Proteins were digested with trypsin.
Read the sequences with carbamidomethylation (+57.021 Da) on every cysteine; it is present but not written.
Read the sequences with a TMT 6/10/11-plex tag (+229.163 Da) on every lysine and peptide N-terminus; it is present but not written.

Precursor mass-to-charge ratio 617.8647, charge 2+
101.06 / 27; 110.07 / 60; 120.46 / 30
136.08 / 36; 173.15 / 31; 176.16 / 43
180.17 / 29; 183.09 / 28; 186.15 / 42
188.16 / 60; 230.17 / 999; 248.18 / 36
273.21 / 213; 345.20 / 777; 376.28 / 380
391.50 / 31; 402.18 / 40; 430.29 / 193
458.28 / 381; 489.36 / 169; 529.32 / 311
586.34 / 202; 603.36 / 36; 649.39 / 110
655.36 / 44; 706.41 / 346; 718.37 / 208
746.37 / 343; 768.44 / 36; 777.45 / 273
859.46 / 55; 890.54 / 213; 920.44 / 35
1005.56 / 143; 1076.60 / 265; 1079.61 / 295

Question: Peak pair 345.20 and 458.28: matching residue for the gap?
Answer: Gap: 113.08 | Match: leucine or isoleucine (L/I) | Residue mass: 113.08

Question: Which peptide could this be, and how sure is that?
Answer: DLAGCIK, probability 0.99

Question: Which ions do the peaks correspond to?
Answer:
376.28,y1
489.36,y2
649.39,y3
706.41,y4
777.45,y5
890.54,y6
345.20,b1
458.28,b2
529.32,b3
586.34,b4
746.37,b5
859.46,b6
430.29,a2
718.37,a5
230.17,whole tag

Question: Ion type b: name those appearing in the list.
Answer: b1, b2, b3, b4, b5 and b6.